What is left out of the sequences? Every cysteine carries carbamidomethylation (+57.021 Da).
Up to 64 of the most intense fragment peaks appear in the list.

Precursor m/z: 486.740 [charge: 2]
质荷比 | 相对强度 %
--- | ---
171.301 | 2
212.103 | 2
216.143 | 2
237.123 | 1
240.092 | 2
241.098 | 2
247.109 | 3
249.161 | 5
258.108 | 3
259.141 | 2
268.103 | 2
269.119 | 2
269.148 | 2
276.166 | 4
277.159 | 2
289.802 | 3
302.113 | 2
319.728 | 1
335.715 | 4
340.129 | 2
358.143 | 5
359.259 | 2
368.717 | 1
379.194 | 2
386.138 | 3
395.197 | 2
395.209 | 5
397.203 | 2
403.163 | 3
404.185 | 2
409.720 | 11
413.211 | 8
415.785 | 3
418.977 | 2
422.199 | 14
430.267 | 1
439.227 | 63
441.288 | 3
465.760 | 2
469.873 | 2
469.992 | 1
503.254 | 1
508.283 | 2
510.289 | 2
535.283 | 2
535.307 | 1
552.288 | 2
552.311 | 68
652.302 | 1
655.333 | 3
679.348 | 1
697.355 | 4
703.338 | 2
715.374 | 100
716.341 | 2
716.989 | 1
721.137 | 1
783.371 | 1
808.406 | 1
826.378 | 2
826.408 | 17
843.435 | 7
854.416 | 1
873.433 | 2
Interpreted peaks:
715.374: y5
552.311: y4
439.227: y3
826.408: y6-NH3
422.199: y3-NH3
413.211: y6-H2O++
843.435: y6
276.166: y2
403.163: b3-H2O
258.108: b2
535.283: y4-NH3
259.141: y2-NH3
Putative peptide: EQYLYTR (confident)
PTMs: none
Elemental formula: C44H65N11O14
Calculated mass: 971.4712 Da
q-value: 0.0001
Observed mass: 971.465 Da

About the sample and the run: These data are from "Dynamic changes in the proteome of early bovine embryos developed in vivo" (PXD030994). The sample material stems from Bos taurus. Sample conditions: strain: Holstein (donor dams); material: pooled embryos; setting: developed in vivo; time: 8-12 cell stage. Protease: trypsin. Which instrument? timsTOF Pro.